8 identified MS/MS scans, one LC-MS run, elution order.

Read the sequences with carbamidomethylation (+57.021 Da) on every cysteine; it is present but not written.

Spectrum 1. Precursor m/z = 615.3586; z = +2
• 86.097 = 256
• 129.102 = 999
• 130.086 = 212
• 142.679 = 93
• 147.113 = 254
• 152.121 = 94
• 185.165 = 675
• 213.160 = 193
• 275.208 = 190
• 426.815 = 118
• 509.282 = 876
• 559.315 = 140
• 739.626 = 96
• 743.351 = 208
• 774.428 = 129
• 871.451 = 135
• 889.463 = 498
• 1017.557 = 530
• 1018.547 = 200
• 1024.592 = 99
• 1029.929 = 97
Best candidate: LVKDQEEIKK
Estimated probability: 0.99
Modified residues: none; Elemental formula: C54H96N14O18; Taxon: Bacillus atrophaeus; Precursor neutral mass: 1228.703 Da; Residues whose order the peaks leave open: L1-V2, Q5-I8
What each peak is:
129.102 → y1-H2O
509.282 → y8^2
185.165 → a2
1017.557 → y8
889.463 → y7
86.097 → Imm-L/I
147.113 → y1
130.086 → y1-NH3
213.160 → b2
275.208 → y2
871.451 → y7-H2O
774.428 → y6

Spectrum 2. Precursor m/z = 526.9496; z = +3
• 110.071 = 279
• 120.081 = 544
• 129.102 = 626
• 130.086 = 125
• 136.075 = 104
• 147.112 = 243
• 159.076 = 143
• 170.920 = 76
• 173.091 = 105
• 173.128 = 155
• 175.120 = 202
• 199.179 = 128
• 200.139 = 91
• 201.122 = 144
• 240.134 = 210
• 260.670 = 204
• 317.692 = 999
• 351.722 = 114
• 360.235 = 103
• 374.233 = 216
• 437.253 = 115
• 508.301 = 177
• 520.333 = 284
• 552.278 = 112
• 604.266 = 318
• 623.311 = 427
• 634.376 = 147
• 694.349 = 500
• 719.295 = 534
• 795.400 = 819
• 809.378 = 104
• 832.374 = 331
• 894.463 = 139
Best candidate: RILHNLLDEENGR
Estimated probability: 0.99
Modified residues: none; Elemental formula: C66H111N23O22; Taxon: Bacillus atrophaeus; Precursor neutral mass: 1577.827 Da; Residues whose order the peaks leave open: R1-H4, E9-G12
What each peak is:
317.692 → b5^2
719.295 → y6
694.349 → b12-NH3^2
832.374 → y7
604.266 → y5
520.333 → b4
110.071 → Imm-H
374.233 → b6^2
260.670 → b4^2
175.120 → y1
634.376 → b5

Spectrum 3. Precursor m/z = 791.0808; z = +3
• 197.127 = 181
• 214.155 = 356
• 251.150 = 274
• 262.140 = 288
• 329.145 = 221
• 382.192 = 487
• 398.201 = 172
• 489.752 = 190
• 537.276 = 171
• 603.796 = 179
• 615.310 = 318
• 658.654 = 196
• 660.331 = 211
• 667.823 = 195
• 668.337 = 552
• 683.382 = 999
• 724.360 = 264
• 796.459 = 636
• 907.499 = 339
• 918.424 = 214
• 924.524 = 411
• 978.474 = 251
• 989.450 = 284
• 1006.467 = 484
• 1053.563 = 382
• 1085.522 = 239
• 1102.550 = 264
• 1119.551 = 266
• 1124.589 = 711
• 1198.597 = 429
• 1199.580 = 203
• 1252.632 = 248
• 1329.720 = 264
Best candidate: QLGEKSEYALQAEQLGTAHAVK
Estimated probability: 0.90
Modified residues: none; Elemental formula: C103H167N29O35; Taxon: Bacillus atrophaeus; Precursor neutral mass: 2370.221 Da; Residues whose order the peaks leave open: Q1-A9, G16-K22
What each peak is:
683.382 → y7
1124.589 → y11
796.459 → y8
1006.467 → b9
924.524 → y9
1053.563 → y10
214.155 → a2
907.499 → y9-NH3
615.310 → b11-H2O^2
989.450 → b9-NH3
1119.551 → b10
1102.550 → b10-NH3
724.360 → b13^2
1252.632 → y12
329.145 → int(QAE)
918.424 → b8-NH3

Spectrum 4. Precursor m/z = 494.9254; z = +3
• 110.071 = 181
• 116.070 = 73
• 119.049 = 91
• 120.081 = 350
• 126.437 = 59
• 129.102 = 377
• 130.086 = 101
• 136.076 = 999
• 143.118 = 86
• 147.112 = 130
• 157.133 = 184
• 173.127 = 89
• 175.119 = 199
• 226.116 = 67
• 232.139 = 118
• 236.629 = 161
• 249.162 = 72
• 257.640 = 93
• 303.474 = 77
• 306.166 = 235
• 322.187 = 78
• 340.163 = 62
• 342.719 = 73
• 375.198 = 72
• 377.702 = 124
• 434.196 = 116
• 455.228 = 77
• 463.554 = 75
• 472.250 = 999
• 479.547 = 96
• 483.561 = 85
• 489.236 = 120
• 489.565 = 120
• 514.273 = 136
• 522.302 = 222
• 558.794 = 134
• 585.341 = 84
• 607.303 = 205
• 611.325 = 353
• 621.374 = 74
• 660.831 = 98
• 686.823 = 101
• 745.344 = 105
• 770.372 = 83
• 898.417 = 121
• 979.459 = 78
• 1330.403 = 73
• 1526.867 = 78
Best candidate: KISDYYQIPAER
Estimated probability: 0.99
Modified residues: none; Elemental formula: C67H103N17O21; Taxon: Bacillus atrophaeus; Precursor neutral mass: 1481.754 Da; Residues whose order the peaks leave open: K1-Y5, A10-E11
What each peak is:
136.076 → Imm-Y
472.250 → y4
607.303 → b5
175.119 → y1
236.629 → y4^2
585.341 → y5
770.372 → b6
455.228 → y4-NH3
375.198 → y3

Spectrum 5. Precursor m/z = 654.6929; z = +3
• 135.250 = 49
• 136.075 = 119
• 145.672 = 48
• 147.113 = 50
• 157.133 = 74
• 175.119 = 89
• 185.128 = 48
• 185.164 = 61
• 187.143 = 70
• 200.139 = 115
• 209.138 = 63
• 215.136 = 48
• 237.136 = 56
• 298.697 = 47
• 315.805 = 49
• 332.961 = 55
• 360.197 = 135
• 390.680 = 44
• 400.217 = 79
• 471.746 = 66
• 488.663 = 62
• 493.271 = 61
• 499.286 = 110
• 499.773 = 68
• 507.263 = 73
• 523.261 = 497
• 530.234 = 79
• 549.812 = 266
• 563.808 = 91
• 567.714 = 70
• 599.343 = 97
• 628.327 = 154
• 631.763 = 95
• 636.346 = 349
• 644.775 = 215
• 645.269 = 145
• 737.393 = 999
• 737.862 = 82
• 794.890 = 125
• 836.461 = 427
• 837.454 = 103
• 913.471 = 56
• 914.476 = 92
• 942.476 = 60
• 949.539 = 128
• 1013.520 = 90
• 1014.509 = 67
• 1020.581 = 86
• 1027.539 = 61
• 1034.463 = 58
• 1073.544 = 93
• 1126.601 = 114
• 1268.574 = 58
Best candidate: VGDKVEKGEALVTLYANR
Estimated probability: 0.99
Modified residues: none; Elemental formula: C86H144N24O28; Taxon: Bacillus atrophaeus; Precursor neutral mass: 1961.057 Da; Residues whose order the peaks leave open: V1-K4, K7-E9
What each peak is:
737.393 → y6
523.261 → y4
836.461 → y7
636.346 → y5
628.327 → b6
360.197 → y3
949.539 → y8
136.075 → Imm-Y
1126.601 → b11
499.286 → b5
837.454 → b16^2
563.808 → b11^2
1013.520 → b10
175.119 → y1
1020.581 → y9
400.217 → b4
157.133 → int(AL-CO)
507.263 → b10^2
187.143 → int(TL-CO)
471.746 → b9^2
942.476 → b9
215.136 → int(TL)
185.128 → int(AL)

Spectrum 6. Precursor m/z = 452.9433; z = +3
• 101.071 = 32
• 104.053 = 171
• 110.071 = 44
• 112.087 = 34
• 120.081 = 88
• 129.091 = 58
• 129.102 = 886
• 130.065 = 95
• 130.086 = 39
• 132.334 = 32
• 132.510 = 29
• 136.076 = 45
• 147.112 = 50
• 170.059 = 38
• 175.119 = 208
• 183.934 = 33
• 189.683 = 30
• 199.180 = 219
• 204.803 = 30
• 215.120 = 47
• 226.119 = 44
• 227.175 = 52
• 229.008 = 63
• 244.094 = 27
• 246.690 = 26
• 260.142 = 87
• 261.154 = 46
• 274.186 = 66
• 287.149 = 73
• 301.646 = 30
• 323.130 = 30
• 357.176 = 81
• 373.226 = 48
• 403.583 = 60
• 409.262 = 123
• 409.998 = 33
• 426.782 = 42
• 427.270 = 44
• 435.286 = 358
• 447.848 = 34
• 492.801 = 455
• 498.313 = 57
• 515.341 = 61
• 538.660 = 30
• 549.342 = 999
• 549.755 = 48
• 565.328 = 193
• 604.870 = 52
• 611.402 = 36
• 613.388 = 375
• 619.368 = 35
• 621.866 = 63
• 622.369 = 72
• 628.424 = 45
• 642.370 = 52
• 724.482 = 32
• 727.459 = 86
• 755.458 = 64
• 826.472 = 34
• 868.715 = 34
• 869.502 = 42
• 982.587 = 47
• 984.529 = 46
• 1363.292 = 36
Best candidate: MKIDQLIAIRR
Estimated probability: 0.99
Modified residues: none; Elemental formula: C59H109N19O15S; Taxon: Bacillus atrophaeus; Precursor neutral mass: 1355.808 Da; Residues whose order the peaks leave open: Q5-L6, A8-R10
What each peak is:
549.342 → y9^2
492.801 → y8^2
613.388 → y10^2
435.286 → y7^2
199.180 → int(LI-CO)
175.119 → y1
104.053 → Imm-M
409.262 → y10^3
260.142 → b2
357.176 → int(IDQ)
515.341 → y4
498.313 → y4-NH3
604.870 → y10-NH3^2
227.175 → int(LI)
373.226 → b3
628.424 → y5
611.402 → y5-NH3
112.087 → Imm-R-NH3
101.071 → Imm-Q
724.482 → y6-NH3
244.094 → int(DQ)

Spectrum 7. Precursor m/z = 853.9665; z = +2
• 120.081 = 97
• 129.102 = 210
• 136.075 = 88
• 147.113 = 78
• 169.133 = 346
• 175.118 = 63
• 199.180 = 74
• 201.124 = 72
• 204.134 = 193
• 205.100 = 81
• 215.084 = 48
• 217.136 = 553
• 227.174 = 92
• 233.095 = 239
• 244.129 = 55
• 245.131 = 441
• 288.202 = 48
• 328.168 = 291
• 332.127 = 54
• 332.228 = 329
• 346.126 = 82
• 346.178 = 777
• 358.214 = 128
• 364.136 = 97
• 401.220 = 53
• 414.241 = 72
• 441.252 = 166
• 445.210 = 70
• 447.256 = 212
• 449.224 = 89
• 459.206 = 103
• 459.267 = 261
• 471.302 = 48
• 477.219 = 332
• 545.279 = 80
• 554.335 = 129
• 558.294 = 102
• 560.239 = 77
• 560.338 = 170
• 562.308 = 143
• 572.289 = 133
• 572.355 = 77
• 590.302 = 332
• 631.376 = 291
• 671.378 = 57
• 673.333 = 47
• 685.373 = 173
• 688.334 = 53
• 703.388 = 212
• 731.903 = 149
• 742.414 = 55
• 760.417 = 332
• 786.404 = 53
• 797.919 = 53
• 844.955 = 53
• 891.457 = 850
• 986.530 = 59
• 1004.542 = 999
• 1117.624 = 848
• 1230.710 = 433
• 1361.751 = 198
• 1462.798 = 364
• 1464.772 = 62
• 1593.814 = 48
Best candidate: IMTMLLIMEALDKGK
Estimated probability: 0.99
Modified residues: none; Elemental formula: C75H135N17O21S3; Taxon: Bacillus atrophaeus; Precursor neutral mass: 1705.918 Da; Residues whose order the peaks leave open: I1-M2
What each peak is:
1004.542 → y9
891.457 → y8
1117.624 → y10
346.178 → b3
217.136 → a2
245.131 → b2
1230.710 → y11
1462.798 → y13
760.417 → y7
477.219 → b4
590.302 → b5
332.228 → y3
631.376 → y6
328.168 → b3-H2O
233.095 → int(MT)
447.256 → y4
703.388 → b6
129.102 → y1-H2O
1361.751 → y12
204.134 → y2
685.373 → b6-H2O
560.338 → y5
731.903 → y13^2
562.308 → a5
572.289 → b5-H2O
358.214 → int(MLL)
459.206 → b4-H2O
364.136 → int(MTM)
227.174 → int(LL)
449.224 → a4
346.126 → int(MTM-H2O)
205.100 → int(MT-CO)
147.113 → y1
199.180 → int(LL-CO)
445.210 → int(IMEA)
986.530 → y9-H2O
742.414 → y7-H2O
244.129 → int(DK)
332.127 → int(MEA)
844.955 → parent-H2O^2
215.084 → int(MT-H2O)
471.302 → int(MLLI)

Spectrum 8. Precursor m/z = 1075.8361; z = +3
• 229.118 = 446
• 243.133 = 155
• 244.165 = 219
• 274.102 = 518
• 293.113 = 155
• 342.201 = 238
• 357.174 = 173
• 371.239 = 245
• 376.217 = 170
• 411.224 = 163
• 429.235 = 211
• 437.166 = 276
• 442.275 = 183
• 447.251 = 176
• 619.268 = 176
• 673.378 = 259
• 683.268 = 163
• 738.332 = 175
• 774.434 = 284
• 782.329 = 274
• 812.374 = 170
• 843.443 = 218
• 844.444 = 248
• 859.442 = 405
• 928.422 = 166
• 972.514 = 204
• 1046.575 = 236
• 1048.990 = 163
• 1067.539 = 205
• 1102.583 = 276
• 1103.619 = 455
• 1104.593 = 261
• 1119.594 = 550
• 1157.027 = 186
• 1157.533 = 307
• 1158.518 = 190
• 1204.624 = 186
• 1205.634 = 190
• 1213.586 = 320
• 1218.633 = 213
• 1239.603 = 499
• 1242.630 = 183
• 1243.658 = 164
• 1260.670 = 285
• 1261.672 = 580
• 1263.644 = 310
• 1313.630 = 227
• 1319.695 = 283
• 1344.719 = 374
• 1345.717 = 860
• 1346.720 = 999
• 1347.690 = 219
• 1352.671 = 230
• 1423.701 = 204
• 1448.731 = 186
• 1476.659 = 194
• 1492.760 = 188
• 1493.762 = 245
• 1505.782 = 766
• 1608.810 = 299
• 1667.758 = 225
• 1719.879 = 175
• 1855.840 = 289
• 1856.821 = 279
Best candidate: SGEYYTVLTDIQGMEDALGDMDFKVAGTAK
Estimated probability: 0.90
Modified residues: none; Elemental formula: C140H217N33O50S2; Taxon: Bacillus atrophaeus; Precursor neutral mass: 3224.486 Da; Residues whose order the peaks leave open: S1-E3, T6-V7, T9-D10, I11-Q12, G13-M14, E15-D16, G19-D20, M21-V25, G27-K30
What each peak is:
274.102 → b3
1239.603 → y12
1213.586 → y23^2
1157.533 → y22^2 13C
1855.840 → y18
437.166 → b4
782.329 → b7-H2O
1352.671 → y13
1313.630 → y25^2
1667.758 → y16
429.235 → y5-H2O
1067.539 → y10
1423.701 → y14
1157.027 → y22^2
447.251 → y5
357.174 → int(DIQ)
376.217 → y4
928.422 → y18^2
1048.990 → y20^2
683.268 → b6-H2O

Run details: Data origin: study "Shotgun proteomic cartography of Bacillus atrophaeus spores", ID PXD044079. Sample source (organism): Bacillus atrophaeus ATCC 9372. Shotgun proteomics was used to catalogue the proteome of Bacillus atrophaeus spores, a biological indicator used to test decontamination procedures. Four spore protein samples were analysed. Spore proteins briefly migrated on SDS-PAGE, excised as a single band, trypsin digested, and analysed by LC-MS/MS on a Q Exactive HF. Peptides were produced with trypsin as the protease. The mass spectrometer used for acquisition was Q Exactive HF.